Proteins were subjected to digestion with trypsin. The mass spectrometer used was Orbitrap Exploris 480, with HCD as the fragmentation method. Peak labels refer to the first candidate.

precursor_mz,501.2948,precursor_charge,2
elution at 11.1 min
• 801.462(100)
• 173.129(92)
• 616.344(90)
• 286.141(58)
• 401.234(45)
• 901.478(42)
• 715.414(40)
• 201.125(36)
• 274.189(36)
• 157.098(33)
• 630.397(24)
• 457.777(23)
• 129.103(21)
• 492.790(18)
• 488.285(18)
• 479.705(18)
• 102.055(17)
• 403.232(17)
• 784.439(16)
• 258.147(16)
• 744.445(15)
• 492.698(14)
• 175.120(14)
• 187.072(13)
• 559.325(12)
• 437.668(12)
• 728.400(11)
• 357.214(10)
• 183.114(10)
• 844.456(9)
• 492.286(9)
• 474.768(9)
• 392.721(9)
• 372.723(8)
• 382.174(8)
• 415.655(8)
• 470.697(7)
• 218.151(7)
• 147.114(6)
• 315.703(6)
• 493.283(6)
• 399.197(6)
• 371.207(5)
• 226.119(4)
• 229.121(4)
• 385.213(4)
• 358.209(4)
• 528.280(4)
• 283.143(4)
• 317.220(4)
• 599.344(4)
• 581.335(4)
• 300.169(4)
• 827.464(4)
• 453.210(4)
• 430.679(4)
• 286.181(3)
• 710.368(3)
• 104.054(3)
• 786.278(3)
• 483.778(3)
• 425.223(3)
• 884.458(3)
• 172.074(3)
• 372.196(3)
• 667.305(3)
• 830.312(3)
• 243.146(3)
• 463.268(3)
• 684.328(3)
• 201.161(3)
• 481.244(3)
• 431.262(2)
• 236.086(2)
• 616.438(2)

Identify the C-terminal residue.
It is arginine (R).

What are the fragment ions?
175.12: y1, 274.19: y2, 403.23: y3, 630.40: y5, 315.70: y5^2+, 744.45: y6, 372.72: y6^2+, 801.46: y7, 401.23: y7^2+, 457.78: y8^2+, 201.13: b2, 258.15: b3, 728.40: b7, 827.46: b8, 784.44: y7-17, 392.72: y7-17^2+, 183.11: b2-18, 173.13: a2, 492.29: precursor-18^2+, 172.07: int(GN), 229.12: int(VE), 243.15: int(NK), 300.17: int(GNK), 357.21: int(KVE), 102.06: immonium E

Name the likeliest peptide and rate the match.
SLGNKVEVR (confidence 99%)
Apparently also in the isolation window: VGEVGAGNVAK (2+), giving 147.11: y1, 157.10: b2, 218.15: y2, 286.14: b3, 317.22: y3, 385.21: b4, 431.26: y4, 488.29: y5, 559.33: y6, 616.34: y7, 715.41: y8, 844.46: y9, 901.48: y10